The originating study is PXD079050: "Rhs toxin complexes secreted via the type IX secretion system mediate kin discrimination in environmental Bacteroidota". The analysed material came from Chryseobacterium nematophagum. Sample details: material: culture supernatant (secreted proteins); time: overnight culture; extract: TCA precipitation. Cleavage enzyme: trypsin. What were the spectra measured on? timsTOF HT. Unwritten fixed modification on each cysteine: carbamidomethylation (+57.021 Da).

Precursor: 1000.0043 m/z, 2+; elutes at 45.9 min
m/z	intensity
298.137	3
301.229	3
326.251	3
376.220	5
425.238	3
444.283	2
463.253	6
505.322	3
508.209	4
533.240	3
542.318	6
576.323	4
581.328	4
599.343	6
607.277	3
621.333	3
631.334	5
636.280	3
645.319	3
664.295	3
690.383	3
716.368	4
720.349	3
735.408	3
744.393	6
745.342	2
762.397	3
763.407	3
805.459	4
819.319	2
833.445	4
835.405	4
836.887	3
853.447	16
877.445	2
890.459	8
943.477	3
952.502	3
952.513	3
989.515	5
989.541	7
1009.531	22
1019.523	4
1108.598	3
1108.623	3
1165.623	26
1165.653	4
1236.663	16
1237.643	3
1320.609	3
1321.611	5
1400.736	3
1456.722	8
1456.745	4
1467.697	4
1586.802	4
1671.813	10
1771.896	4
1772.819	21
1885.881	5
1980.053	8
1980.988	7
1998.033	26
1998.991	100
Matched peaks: 631.334 is y(5), 1019.523 is y(8), 1320.609 is y(11), 1467.697 is y(12), 1772.819 is y(15), 1885.881 is y(16), 1998.991 is precursor
Suggested sequence: ILTGFFGEDMEKEINQK (90%)
PTMs: none
Elemental formula: C89H139N21O29S
Error: +8.6 ppm
Explained intensity: 31%
Bonds covered: 6 of 16
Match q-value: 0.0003
From protein: Alkaline phosphatase family protein (D1632_07150, A0A3M7LBP6)
Residues: 369-385
Organism: Chryseobacterium nematophagum
Precursor neutral mass: 1997.994 Da
Order not shown by the fragments: T3-F5, G7-D9, M10-K12, E13-K17
Further peaks fit a co-eluting peptide: LLVSEGYAGVGVYNLSTGAK (2+), giving 376.220 is y(4), 463.253 is y(5), 542.318 is b(5), 599.343 is b(6), 690.383 is y(7), 833.445 is b(8), 853.447 is y(8), 890.459 is b(9), 952.513 is y(9), 1009.531 is y(10), 1108.598 is y(11), 1165.623 is y(12), 1236.663 is y(13), 1456.745 is y(15), 1771.896 is y(18)